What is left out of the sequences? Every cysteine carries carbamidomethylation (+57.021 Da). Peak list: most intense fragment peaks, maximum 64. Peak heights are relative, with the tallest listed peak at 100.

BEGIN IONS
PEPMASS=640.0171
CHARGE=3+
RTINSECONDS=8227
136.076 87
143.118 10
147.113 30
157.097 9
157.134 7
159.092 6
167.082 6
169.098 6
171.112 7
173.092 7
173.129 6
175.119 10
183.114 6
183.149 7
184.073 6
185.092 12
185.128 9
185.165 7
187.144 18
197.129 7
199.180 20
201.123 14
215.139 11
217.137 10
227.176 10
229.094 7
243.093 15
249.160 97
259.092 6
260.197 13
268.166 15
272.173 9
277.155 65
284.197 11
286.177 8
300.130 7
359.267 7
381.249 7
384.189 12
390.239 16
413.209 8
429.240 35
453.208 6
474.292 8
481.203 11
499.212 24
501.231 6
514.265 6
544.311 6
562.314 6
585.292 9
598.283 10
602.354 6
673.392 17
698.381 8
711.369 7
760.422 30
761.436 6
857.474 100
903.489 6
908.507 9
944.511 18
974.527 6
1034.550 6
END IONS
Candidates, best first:
  YLLATLGGNASPSAQDVLK	99%
Calculated monoisotopic mass: 1917.0207 Da
Intensity explained: 79%
Cleavages seen: 12 of 18
Organism: Caenorhabditis elegans
Stretches of unproven order: Y1-L2, A4-N9
Fragment ions:
m/z 136.076: imm(Y)
m/z 143.118: internal-LG-CO
m/z 147.113: y1
m/z 157.097: internal-SP-CO
m/z 157.134: internal-LA-CO
m/z 167.082: internal-SP-H2O
m/z 171.112: internal-LG
m/z 173.092: internal-AT
m/z 185.092: internal-SP
m/z 185.128: internal-LA
m/z 187.144: internal-TL-CO
m/z 197.129: internal-TL-H2O
m/z 199.180: internal-LL-CO
m/z 215.139: internal-TL
m/z 227.176: internal-LL
m/z 229.094: internal-GGN
m/z 249.160: a2
m/z 260.197: y2
m/z 268.166: internal-LAT-H2O
m/z 277.155: b2
m/z 286.177: internal-LAT
m/z 300.130: internal-GGNA
m/z 359.267: y3
m/z 384.189: internal-PSAQ
m/z 390.239: b3
m/z 429.240: y8++
m/z 474.292: y4
m/z 499.212: internal-PSAQD
m/z 544.311: b5-H2O
m/z 585.292: y12-NH3++
m/z 598.283: internal-PSAQDV
m/z 602.354: y5
m/z 673.392: y6
m/z 760.422: y7
m/z 857.474: y8
m/z 903.489: b9
m/z 944.511: y9
m/z 974.527: b10

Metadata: Species listed for the study: Caenorhabditis elegans and Homo sapiens. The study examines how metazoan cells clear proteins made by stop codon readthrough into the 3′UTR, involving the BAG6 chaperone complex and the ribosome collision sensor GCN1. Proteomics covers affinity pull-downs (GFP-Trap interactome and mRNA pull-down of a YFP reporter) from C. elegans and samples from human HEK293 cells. Peptides were produced with trypsin as the protease. Setup: Q Exactive HF, HCD.